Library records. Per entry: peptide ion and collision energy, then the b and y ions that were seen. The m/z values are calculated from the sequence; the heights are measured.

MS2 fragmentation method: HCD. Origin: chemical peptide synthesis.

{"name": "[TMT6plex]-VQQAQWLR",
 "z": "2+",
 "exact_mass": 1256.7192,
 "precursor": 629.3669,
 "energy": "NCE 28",
 "mz_array": [175.119,288.203,329.239,457.297,474.282,585.356,602.341,656.393,673.378,784.451,801.437,929.495,970.531,1083.615],
 "intensity_array": [999,100,879,160,130,270,100,410,160,869,230,599,400,350],
 "label": ["y1","y2","b1","b2","y3","b3","y4","b4","y5","b5","y6","y7","b6","b7"]}

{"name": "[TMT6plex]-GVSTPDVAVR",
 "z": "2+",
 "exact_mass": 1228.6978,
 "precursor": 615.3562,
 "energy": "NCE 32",
 "mz_array": [175.119,274.187,287.192,345.224,386.260,444.293,473.292,574.340,656.373,757.420,786.419,844.452,885.488,943.521,956.525,1055.593],
 "intensity_array": [330,20,90,50,130,999,90,260,110,40,969,150,130,60,260,130],
 "label": ["y1","y2","b1","y3","b2","y4","b3","b4","y6","y7","b6","y8","b7","y9","b8","b9"]}

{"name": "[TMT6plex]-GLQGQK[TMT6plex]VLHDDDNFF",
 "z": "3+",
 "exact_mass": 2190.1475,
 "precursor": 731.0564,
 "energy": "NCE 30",
 "mz_array": [166.086,313.155,400.276,528.334,535.840,585.374,641.916,710.445,713.414,767.959,825.472,882.986,909.337,940.007,1022.421],
 "intensity_array": [100,125,50,62,362,850,999,337,37,137,87,137,87,187,25],
 "label": ["y1","y2","b2","b3","b6^2+","b7^2+","b8^2+","b9^2+","b5","b10^2+","b11^2+","b12^2+","y7","b13^2+","y8"]}

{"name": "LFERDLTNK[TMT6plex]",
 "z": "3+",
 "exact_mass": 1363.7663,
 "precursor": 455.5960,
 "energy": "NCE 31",
 "mz_array": [245.663,261.160,296.187,331.169,376.276,488.293,490.319,552.814,591.366,626.348,661.330,704.450,774.414,819.477,875.462],
 "intensity_array": [10,40,10,40,230,120,380,709,100,999,150,20,100,30,30],
 "label": ["y2^2+","b2","y3^2+","b5^2+","y1","y6^2+","y2","y7^2+","y3","y8^2+","b5","y4","b6","y5","b7"]}

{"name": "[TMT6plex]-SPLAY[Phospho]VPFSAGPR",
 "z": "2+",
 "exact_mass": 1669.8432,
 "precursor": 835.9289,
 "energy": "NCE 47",
 "mz_array": [175.119,272.172,317.202,329.193,400.230,414.255,487.262,527.339,598.376,634.331,731.383,830.452,841.406,940.474,1073.482,1144.519,1354.656],
 "intensity_array": [340,310,999,370,280,60,300,460,679,50,410,90,260,60,20,30,20],
 "label": ["y1","y2","b1","y3","y4","b2","y5","b3","b4","y6","y7","y8","b5","b6","y9","y10","y12"]}

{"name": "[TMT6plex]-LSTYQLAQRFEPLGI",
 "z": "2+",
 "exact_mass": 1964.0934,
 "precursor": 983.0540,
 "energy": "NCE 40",
 "mz_array": [189.123,302.207,343.254,399.260,430.286,531.334,645.872,694.397,719.406,783.927,822.456,831.472,832.454,917.507,935.540,959.531,1006.577,1030.568,1134.636,1143.652,1271.711,1434.774,1622.854],
 "intensity_array": [90,90,999,300,559,539,200,340,70,210,779,80,100,110,400,60,250,160,100,100,60,70,70],
 "label": ["y2","y3","b1","y4","b2","b3","b9^2+","b4","b10^2+","b11^2+","b5","y7","b12^2+","b14^2+","b6","y8","b7","y9","b8","y10","y11","y12","y14"]}

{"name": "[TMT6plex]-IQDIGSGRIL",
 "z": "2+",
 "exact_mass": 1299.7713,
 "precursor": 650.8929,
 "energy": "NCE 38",
 "mz_array": [132.102,245.186,343.254,528.804,585.346,586.340,602.362,699.424,715.446,756.445,830.473,843.477,900.499,958.532],
 "intensity_array": [34,69,344,517,103,999,241,207,792,138,103,69,69,241],
 "label": ["y1","y2","b1","b8^2+","b9^2+","b3","y6","b4","y7","b5","y8","b6","b7","y9"]}

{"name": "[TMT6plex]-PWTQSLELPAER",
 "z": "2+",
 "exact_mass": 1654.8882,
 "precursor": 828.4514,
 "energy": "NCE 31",
 "mz_array": [175.119,472.251,513.302,585.336,614.350,714.378,742.409,827.462,914.494,942.525,1042.553,1071.567,1143.600,1184.651,1329.680,1352.741,1481.784],
 "intensity_array": [430,320,200,619,190,150,190,170,270,190,260,999,350,819,230,90,280],
 "label": ["y1","y4","b2","y5","b3","y6","b4","y7","y8","b6","y9","b7","y10","b8","y11","b10","b11"]}

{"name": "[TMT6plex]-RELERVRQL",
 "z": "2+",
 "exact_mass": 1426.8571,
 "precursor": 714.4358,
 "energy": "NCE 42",
 "mz_array": [132.102,260.160,379.224,386.271,416.262,457.274,506.809,515.330,584.859,648.889,671.431,757.441,800.474,913.542,1012.610,1042.600],
 "intensity_array": [43,87,87,586,239,261,65,456,999,348,261,369,109,195,65,195],
 "label": ["y1","y2","b4^2+","b1","y3","b5^2+","b6^2+","y4","b7^2+","b8^2+","y5","b4","y6","b5","b6","y8"]}

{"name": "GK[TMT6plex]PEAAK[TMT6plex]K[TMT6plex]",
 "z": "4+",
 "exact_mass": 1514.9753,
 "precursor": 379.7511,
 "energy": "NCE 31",
 "mz_array": [367.270,367.906,376.276,402.789,415.287,438.308,502.829,551.355],
 "intensity_array": [80,280,200,200,859,999,869,220],
 "label": ["y2^2+","y6^3+","y1","y3^2+","b2","y4^2+","y5^2+","y6^2+"]}

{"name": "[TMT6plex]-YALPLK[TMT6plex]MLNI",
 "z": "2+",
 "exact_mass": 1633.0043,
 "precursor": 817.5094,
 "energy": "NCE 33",
 "mz_array": [246.145,393.234,464.271,529.336,572.878,577.355,638.399,694.941,751.962,787.492,847.527,1057.664,1170.748,1241.785],
 "intensity_array": [30,370,649,50,350,999,539,759,659,70,100,879,150,210],
 "label": ["y2","b1","b2","y7^2+","b6^2+","b3","b7^2+","b8^2+","b9^2+","b5","y5","y7","y8","y9"]}